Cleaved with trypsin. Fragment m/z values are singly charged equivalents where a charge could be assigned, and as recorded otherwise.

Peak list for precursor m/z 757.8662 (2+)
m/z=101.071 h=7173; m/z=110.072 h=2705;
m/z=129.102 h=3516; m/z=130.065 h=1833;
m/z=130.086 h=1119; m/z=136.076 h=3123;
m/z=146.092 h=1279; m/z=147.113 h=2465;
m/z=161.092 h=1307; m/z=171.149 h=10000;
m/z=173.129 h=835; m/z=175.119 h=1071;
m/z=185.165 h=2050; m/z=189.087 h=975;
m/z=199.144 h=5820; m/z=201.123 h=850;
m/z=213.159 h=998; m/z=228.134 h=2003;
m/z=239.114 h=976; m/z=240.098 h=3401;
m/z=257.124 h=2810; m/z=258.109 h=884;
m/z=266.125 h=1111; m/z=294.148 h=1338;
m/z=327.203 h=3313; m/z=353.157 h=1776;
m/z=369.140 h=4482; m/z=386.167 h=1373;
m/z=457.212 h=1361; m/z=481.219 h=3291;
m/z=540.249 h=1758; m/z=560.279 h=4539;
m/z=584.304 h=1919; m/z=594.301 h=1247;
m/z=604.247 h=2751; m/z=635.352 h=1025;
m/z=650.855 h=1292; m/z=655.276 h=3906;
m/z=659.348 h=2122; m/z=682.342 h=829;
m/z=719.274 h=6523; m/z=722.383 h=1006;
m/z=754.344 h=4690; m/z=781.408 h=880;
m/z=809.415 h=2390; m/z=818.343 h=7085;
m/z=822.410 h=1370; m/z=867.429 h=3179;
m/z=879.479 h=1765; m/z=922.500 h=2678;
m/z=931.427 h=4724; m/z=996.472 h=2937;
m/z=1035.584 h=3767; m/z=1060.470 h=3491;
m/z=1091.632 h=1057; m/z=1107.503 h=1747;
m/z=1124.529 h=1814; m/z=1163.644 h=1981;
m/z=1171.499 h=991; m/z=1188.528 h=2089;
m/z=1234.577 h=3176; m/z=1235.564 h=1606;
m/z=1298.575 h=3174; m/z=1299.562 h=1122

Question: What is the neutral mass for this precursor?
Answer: M = (m/z − 1.00728) × 2 = 1513.718 Da.

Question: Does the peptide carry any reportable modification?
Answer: Yes, it carries oxidation on M9 and oxidation on M11.

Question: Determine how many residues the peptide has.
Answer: 12 amino acid residues.

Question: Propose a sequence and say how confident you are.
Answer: VVQQEIVDM(ox)YM(ox)K
Reliability: 0.99

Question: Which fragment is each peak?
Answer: immonium Q 101.071; y1-H2O 129.102; y1-NH3 130.086; immonium Y 136.076; y1 147.113; a2 171.149; b2 199.144; y2 294.148; b3 327.203; internal QQE 386.167; y3 457.212; y4-CH4SO 540.249; b5 584.304; y4 604.247; y5-CH4SO 655.276; y5 719.274; y6-CH4SO 754.344; y6 818.343; y7-CH4SO 867.429; y7 931.427; y8-CH4SO 996.472; y8 1060.470; y9-CH4SO 1124.529; y9-NH3 1171.499; y9 1188.528; y10-H2O 1298.575; y10-NH3 1299.562

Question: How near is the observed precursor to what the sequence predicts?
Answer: The theoretical m/z is 757.8651, which gives an error of +1.4 ppm.